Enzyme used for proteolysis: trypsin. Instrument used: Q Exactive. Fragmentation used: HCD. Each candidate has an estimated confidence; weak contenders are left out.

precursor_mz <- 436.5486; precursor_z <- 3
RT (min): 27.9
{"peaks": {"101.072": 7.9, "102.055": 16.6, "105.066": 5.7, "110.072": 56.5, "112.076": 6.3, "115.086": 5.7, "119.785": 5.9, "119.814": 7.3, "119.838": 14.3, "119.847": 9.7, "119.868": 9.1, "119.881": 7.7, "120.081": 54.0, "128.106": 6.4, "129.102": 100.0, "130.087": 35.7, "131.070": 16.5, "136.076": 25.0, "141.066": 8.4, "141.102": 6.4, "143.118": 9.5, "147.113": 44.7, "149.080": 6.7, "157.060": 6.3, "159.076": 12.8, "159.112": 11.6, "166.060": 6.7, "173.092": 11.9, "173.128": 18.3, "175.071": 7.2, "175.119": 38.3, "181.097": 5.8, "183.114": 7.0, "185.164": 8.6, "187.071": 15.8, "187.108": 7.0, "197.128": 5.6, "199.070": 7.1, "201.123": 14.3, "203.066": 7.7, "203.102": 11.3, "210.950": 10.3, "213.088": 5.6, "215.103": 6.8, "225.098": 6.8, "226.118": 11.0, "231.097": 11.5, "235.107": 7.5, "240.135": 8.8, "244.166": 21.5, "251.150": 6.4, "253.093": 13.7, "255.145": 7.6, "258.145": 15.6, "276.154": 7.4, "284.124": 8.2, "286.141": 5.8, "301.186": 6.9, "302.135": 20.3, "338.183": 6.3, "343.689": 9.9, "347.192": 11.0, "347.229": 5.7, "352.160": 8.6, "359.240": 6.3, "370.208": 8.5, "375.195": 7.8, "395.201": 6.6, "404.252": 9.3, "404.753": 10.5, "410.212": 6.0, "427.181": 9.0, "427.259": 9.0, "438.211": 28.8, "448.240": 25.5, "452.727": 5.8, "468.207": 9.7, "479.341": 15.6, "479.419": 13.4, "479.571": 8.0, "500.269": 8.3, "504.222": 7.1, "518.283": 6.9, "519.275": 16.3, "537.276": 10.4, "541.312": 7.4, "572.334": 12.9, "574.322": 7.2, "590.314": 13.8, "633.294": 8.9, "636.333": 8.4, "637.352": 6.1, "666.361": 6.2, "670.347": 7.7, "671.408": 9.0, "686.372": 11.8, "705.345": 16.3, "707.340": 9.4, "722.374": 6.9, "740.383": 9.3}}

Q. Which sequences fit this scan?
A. TTTEAVDAATAEK, probability 99%

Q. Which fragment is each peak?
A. y1-H2O (129.102), y1 (147.113), y1-NH3 (130.087), y4 (448.240), imm. E (102.055), y5 (519.275), y7 (705.345), y2-H2O (258.145), y6 (590.314), b2 (203.102), y3 (347.192), y2 (276.154), b3-H2O (286.141)

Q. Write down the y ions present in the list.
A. y1, y2, y3, y4, y5, y6 and y7.